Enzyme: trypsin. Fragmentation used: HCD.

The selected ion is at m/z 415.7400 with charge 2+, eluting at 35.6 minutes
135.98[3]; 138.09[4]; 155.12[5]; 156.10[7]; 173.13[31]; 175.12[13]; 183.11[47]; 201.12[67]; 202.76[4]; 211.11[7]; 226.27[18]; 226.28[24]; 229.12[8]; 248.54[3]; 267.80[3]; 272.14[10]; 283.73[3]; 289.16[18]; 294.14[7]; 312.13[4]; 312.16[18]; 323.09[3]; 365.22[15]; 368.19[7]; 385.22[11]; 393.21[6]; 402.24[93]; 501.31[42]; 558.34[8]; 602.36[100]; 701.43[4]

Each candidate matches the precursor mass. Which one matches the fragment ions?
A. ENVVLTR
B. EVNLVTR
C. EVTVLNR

The answer is C. The counts of b and y ions that match are 2 for A, 4 for B and 7 for C.

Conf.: near certain
Identified fragments: y1 (175.12), a2 (201.12), b2-H2O (211.11), b2 (229.12), y2-NH3 (272.14), y2 (289.16), b3-H2O (312.16), y3-NH3 (385.22), y3 (402.24), y4 (501.31), y5 (602.36), y6 (701.43)